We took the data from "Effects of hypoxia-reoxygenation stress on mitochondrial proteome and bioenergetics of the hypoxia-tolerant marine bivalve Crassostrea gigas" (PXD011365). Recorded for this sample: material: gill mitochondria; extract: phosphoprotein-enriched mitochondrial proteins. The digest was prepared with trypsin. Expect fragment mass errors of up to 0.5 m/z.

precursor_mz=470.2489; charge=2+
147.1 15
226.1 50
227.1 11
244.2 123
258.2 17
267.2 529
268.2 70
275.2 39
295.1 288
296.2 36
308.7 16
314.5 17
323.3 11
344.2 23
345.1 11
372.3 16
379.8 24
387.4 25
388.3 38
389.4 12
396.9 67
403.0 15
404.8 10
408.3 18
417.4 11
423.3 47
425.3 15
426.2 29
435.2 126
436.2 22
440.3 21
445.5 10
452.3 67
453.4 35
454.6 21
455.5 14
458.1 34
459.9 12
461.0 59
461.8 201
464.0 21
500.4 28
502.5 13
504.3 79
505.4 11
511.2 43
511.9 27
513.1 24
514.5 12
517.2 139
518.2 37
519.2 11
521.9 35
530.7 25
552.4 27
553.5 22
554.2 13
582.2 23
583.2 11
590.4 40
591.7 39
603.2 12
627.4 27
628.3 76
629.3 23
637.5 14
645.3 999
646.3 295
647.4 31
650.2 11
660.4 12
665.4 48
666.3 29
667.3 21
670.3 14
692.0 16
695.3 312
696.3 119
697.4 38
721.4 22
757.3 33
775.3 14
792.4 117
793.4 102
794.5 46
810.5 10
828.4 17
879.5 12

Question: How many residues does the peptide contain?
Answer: The peptide is 7 residues long.

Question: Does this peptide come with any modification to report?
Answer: Negative.

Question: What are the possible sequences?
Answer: FFQELQK
Confidence: 99%

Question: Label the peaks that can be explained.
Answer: a2 267.2, y2 275.2, b2 295.1, y3 388.3, y3+i 389.4, b3 423.3, y4-NH3 500.4, y4 517.2, y4+i 518.2, b4 552.4, y5-H2O 627.4, y5-NH3 628.3, y5-NH3+i 629.3, y5 645.3, y5+i 646.3, b5 665.4, y6 792.4

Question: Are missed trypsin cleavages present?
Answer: No site was missed.

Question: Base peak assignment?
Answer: The signal at m/z 645.3 is annotated y5: the last 5 residues (QELQK), charge 1+.